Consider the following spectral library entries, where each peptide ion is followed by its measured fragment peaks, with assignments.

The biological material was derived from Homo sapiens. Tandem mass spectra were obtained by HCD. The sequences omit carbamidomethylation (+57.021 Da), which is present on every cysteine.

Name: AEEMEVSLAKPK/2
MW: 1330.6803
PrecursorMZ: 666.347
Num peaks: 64
129.102 40 y1-H2O
147.113 5 y1
155.082 12
167.082 3
173.092 57 a2
200.139 15 int AK
201.087 100 b2
201.125 4 int SL
226.155 12 y2-H2O
233.096 9 int EM-CO
243.080 8 int EM-H2O
244.166 64 y2
259.092 9 int EE
261.090 19 int EM
272.161 5 int SLA
276.166 10
312.119 6 b3-H2O
330.130 76 b3
355.070 6
359.028 26
360.159 5 int MEV
371.229 10 int VSLA
372.123 17 int EEM-H2O
372.261 27 y3
385.172 5
390.133 14 int EEM
391.198 7
400.256 5 int SLAK
411.225 5
429.088 7
443.297 24 y4
459.174 4
461.167 10 b4
471.191 5
482.260 3
500.271 6
501.167 5
501.787 12 y9^2
540.220 4
556.383 18 y5
557.303 17 y10-H2O^2
566.308 23 y10^2
572.219 4
590.212 16 b5
621.829 3 y11-H2O^2
622.320 3 y11-NH3^2
630.828 10 y11^2
638.327 6
643.413 85 y6
648.331 4
649.331 4
657.852 4
689.286 7 b6
742.481 60 y7
760.357 5
772.320 6
853.523 6
871.525 68 y8
873.544 4
960.441 5 b9
1002.565 49 y9
1113.599 7 y10-H2O
1131.608 36 y10
1133.599 7
Est. probability: 99%